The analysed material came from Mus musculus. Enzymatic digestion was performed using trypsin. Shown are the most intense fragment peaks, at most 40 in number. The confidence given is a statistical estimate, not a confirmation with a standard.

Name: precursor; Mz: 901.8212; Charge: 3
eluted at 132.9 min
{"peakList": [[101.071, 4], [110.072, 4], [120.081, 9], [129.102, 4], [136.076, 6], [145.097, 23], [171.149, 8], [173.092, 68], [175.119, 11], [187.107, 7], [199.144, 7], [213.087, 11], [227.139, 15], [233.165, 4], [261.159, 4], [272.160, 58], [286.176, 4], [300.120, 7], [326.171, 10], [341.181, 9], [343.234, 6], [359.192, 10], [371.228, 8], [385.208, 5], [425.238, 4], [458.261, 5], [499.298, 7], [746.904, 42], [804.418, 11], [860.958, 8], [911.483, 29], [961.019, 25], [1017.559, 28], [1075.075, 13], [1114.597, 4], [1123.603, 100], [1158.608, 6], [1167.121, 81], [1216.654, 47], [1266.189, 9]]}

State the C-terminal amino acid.
It is arginine (R).

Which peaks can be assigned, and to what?
* 101.071 = Q immonium
* 120.081 = F immonium
* 145.097 = a2
* 171.149 = VV-CO internal
* 173.092 = b2
* 175.119 = y1
* 187.107 = VS internal
* 199.144 = VV internal
* 213.087 = PD internal
* 272.160 = b3
* 286.176 = VVS internal
* 300.120 = SPD internal
* 326.171 = PDI internal
* 343.234 = a4
* 371.228 = b4
* 425.238 = PDIV internal
* 458.261 = b5
* 499.298 = y4
* 746.904 = y12++
* 804.418 = y13++
* 860.958 = y14++
* 911.483 = y15++
* 961.019 = y16++
* 1017.559 = y8
* 1075.075 = y18++
* 1114.597 = y19-H2O++
* 1123.603 = y19++
* 1158.608 = y20-NH3++
* 1167.121 = y20++
* 1216.654 = y21++
* 1266.189 = y22++

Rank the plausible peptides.
TAVVSPDIVTIDLNTFQFSRPVQR
Certainty: 0.99